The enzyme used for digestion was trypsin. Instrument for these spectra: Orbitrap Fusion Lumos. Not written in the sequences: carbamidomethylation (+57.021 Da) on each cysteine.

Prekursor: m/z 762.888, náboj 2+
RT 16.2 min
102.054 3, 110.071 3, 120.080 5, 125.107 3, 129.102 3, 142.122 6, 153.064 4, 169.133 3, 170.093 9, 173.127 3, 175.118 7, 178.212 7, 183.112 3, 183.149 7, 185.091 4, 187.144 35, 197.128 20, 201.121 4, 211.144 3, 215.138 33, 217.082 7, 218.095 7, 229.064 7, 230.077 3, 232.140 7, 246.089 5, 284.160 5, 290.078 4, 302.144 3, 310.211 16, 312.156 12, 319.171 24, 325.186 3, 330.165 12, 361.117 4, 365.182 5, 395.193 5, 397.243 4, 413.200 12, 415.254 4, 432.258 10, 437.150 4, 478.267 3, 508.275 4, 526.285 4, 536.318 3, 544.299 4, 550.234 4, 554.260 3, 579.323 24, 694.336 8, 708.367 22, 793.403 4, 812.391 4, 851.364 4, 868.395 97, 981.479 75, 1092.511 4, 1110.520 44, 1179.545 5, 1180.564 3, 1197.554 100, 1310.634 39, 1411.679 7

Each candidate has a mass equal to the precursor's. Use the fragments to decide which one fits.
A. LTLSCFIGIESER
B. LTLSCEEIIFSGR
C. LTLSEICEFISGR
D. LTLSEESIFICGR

The answer is C.

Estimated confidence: 99%
Marked peaks: immonium E = 102.054, immonium F = 120.080, internal-LS-CO = 173.127, y1 = 175.118, internal-LS-H2O = 183.112, a2 = 187.144, b2-H2O = 197.128, internal-LS = 201.121, b2 = 215.138, internal-SE = 217.082, y2 = 232.140, internal-CE = 290.078, y3-NH3 = 302.144, b3-H2O = 310.211, internal-LSE-H2O = 312.156, y3 = 319.171, internal-LSE = 330.165, b4-H2O = 397.243, b4 = 415.254, y4 = 432.258, internal-CEF = 437.150, b5-H2O = 526.285, b5 = 544.299, internal-ICEF = 550.234, y5 = 579.323, y6 = 708.367, y7-NH3 = 851.364, y7 = 868.395, y8 = 981.479, y9-H2O = 1092.511, y9 = 1110.520, y10-H2O = 1179.545, y10 = 1197.554, y11 = 1310.634, y12 = 1411.679